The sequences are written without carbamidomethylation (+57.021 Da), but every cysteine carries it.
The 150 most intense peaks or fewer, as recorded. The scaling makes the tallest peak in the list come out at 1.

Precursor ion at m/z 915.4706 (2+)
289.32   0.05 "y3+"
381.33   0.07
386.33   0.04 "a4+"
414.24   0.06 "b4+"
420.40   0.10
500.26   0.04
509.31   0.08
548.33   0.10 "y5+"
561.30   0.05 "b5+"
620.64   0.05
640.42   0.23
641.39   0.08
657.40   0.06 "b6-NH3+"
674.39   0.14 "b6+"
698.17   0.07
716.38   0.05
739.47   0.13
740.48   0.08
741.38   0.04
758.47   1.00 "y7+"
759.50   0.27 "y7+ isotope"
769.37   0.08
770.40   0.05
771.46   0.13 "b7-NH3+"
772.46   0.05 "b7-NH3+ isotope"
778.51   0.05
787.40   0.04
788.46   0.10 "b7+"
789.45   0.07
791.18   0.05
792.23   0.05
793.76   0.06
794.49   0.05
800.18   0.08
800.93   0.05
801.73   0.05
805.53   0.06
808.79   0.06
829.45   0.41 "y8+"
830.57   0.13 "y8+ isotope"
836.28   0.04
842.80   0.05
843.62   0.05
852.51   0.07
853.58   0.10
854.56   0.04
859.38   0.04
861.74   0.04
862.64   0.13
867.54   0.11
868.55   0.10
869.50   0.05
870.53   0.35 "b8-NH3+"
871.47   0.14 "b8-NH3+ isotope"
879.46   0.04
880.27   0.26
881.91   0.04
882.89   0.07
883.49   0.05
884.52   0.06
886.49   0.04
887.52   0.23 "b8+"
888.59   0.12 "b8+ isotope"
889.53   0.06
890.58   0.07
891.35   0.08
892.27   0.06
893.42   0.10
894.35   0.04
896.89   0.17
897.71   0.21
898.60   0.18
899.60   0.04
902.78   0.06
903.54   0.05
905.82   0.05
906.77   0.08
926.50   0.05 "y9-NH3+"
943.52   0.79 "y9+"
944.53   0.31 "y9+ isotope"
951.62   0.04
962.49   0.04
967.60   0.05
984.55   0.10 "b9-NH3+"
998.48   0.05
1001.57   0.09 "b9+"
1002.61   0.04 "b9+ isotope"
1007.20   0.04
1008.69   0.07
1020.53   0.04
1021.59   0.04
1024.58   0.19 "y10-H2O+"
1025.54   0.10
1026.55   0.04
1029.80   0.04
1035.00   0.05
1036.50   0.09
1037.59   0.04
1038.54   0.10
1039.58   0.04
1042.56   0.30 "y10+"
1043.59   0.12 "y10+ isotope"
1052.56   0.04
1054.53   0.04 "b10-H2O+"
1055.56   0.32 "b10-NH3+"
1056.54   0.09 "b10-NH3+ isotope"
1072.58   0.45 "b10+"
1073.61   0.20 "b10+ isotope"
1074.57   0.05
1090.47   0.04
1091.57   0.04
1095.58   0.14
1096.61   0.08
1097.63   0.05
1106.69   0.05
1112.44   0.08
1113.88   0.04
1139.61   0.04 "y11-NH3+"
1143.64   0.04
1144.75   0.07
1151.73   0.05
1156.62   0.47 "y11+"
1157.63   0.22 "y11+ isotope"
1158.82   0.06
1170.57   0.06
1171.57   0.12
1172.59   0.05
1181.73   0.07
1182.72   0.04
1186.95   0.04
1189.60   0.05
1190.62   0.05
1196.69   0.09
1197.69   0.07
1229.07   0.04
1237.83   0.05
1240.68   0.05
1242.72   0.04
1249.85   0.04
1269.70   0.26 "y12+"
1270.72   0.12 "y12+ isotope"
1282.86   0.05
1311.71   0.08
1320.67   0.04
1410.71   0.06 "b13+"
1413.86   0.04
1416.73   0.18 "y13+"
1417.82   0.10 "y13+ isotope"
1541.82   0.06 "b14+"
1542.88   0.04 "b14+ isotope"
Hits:
* GENIFLNVNAPLQMGGR [0.99]
Modifications: none
Chemical formula: C79H128N24O24S
Monoisotopic mass: 1828.9254 Da
Mass error: +0.7 ppm
Bonds covered: 10 of 16
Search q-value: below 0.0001
Order not fixed by the main ion series: G1-I4, P11-L12, G15-R17

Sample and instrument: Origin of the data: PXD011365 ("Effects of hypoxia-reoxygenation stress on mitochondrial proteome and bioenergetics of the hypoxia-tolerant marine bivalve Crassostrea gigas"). The sample under study is from Magallana gigas. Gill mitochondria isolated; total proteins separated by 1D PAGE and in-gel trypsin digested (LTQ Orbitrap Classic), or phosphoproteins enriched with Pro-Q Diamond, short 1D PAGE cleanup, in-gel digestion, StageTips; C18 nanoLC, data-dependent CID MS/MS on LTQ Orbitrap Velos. Sample details: material: gill mitochondria; extract: phosphoprotein-enriched mitochondrial proteins. The digesting enzyme was trypsin. For these spectra the fragmentation method was CID. Fragment masses are of low resolution, good to about 0.5 m/z.